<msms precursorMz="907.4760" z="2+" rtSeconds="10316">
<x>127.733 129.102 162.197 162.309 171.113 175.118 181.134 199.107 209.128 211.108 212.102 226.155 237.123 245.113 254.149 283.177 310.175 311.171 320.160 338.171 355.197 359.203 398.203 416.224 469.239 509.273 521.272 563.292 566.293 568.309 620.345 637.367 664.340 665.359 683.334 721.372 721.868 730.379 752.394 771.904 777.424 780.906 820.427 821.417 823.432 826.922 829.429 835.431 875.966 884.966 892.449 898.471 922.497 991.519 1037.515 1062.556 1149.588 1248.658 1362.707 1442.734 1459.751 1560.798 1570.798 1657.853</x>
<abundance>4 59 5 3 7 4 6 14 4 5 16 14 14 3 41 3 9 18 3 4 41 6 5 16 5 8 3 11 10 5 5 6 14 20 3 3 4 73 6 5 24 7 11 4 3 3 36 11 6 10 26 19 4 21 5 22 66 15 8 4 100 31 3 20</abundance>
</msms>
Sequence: (cam)-VPTPNVSAVDLTFGPSR (80%)
Peak annotations: a1 at 129.102, AV internal at 171.113, y1 at 175.118, PT internal at 199.107, PN internal at 212.102, a2 at 226.155, b2 at 254.149, PNV internal at 311.171, b3 at 355.197, y3 at 359.203, PNVS internal at 398.203, y4 at 416.224, PNVSA internal at 469.239, PTPNV internal at 509.273, y5 at 563.292, b5 at 566.293, PNVSAV internal at 568.309, a6 at 637.367, y6 at 664.340, b6 at 665.359, y14-H2O^2 at 721.372, y14-NH3^2 at 721.868, y14^2 at 730.379, b7 at 752.394, y15-H2O^2 at 771.904, y7 at 777.424, y15^2 at 780.906, y16-H2O^2 at 820.427, b8 at 823.432, y16^2 at 829.429, y8 at 892.449, parent-H2O^2 at 898.471, b9 at 922.497, y9 at 991.519, b10 at 1037.515, y10 at 1062.556, y11 at 1149.588, y12 at 1248.658, y13 at 1362.707, y14-NH3 at 1442.734, y14 at 1459.751, y15 at 1560.798, y16 at 1657.853

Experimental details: Sample conditions: organism: Synechococcus; treatment: cyanophage infection. Proteins were subjected to digestion with trypsin. These are HCD spectra acquired on Q Exactive.